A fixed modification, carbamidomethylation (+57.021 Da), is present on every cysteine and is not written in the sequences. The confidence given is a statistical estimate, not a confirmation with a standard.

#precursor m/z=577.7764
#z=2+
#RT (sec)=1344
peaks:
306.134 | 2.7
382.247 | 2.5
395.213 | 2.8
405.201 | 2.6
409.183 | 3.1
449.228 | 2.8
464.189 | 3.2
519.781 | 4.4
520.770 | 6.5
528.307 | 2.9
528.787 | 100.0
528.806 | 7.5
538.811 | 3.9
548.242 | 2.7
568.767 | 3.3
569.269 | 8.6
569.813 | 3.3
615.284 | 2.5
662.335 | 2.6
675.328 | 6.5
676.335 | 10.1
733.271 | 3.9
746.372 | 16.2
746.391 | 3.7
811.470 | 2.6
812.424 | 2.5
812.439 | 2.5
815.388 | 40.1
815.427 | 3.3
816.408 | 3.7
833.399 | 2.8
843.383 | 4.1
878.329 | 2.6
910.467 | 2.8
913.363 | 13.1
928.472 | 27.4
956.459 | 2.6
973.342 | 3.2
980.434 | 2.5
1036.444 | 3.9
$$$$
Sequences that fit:
  KLS[Phospho]AEELER	99%
Modifications: phosphorylation on S3; Chemical formula: C45H80N13O20P; Calculated mass: 1153.5380 Da; Error: +0.2 ppm; Matched intensity: 65%; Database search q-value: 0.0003; Measured neutral mass: 1153.538 Da; Residues whose order the peaks leave open: K1-L2, E5-E8
Fragment annotation: prec-H3PO4(2+) (528.787), y7-H3PO4 (815.388), y8-H3PO4 (928.472), y6 (746.372), y7 (913.363), y5 (675.328), prec-H2O(2+) (568.767), b3 (409.183), b8 (980.434), b4-H3PO4 (382.247)

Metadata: Species: Homo sapiens. Sample conditions: strain: HEK293T; material: cell lysate; extract: TiO2 phosphopeptide enrichment. Peptides were produced with trypsin as the protease.